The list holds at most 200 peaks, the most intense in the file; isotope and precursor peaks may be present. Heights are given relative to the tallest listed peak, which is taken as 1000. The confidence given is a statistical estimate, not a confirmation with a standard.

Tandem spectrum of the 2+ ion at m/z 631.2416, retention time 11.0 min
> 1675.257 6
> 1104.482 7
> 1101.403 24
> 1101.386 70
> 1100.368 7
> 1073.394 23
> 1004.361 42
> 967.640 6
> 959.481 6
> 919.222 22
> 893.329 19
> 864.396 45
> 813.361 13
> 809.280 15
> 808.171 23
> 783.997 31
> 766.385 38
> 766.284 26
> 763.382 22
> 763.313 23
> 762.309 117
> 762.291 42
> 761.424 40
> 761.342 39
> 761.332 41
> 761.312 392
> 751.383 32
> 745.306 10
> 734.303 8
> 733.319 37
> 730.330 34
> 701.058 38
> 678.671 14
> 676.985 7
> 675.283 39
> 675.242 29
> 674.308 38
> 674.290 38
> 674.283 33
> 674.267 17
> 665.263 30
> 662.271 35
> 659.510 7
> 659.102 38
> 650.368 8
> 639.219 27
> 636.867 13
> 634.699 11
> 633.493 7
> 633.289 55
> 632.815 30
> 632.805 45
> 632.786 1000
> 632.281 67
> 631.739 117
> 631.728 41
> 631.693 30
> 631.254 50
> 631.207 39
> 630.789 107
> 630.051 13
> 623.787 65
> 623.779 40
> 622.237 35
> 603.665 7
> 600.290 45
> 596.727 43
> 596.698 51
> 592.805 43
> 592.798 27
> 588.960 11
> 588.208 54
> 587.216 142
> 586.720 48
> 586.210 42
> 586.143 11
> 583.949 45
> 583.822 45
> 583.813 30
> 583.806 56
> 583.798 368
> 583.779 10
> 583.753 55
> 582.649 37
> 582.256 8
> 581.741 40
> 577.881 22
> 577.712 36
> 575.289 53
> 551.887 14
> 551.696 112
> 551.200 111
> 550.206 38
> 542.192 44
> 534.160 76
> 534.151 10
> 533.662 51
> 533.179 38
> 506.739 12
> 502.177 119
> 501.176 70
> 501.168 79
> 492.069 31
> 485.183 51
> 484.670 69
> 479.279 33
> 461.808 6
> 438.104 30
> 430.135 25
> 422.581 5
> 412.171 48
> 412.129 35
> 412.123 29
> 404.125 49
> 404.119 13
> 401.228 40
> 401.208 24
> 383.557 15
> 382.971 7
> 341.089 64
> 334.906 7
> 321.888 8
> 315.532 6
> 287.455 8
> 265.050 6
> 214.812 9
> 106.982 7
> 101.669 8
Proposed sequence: ADRDESSPY[Phospho]AA [0.99]
Chemical formula: C48H73N14O24P
Error: +2.1 ppm
Explained intensity: 18%
From protein: Small ribosomal subunit protein uS11 (RPS14, P62263)
Organism: Homo sapiens
Observed mass: 1260.469 Da
Stretches of unproven order: A1-E5
What each peak is: 761.312 [b7], 587.216 [y10-NH3(2+)], 551.200 [b9(2+)], 501.176 [y4], 1101.386 [b9], 588.208 [y5], 586.720 [b10(2+)], 542.192 [b9-H2O(2+)], 577.712 [b10-H2O(2+)], 412.129 [PY[Phospho]A internal], 622.237 [precursor-H2O(2+)], 675.242 [y6], 1073.394 [a9], 674.267 [b6], 404.119 [y3], 582.256 [precursor-H3PO4(2+)]

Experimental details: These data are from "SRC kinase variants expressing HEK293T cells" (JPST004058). Sample origin: Homo sapiens. Experimental condition: strain: HEK293T; material: cell lysate; extract: TiO2 phosphopeptide enrichment. The digestion used trypsin.